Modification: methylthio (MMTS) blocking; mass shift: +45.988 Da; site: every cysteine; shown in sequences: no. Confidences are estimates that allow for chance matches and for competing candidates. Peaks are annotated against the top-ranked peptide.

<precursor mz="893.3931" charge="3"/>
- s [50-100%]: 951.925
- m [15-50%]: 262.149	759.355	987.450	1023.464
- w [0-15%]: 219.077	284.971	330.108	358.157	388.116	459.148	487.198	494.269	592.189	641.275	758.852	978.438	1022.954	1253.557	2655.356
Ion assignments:
262.149,y2 +SR
494.269,y8^2+
758.852,y14^2+
951.925,y18^2+
987.450,y19^2+ +A
1022.954,y20^2+ +A
358.157,b3 +IDE
487.198,b4 +E
978.438,y19-18^2+
641.275,b6-64
219.077,internal M[Oxidation]A
1023.464,y20^2+ isotope
Call: IDEEM[Oxidation]AAPSSDGNAGDDNLREVNSR 0.90
Calculated monoisotopic mass: 2677.1522 Da
Precursor mass error: +2.0 ppm
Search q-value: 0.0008
Protein match: Vacuolar lysine transporter YPQ1 (YPQ1, Q12010)
Residues: 138-162
Residues the ladder does not order: I1-E3, P8-D11, G12-D17, N18-N23, S24-R25

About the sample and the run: The sample comes from Saccharomyces cerevisiae. The digest was prepared with trypsin. Instrument | Q Exactive.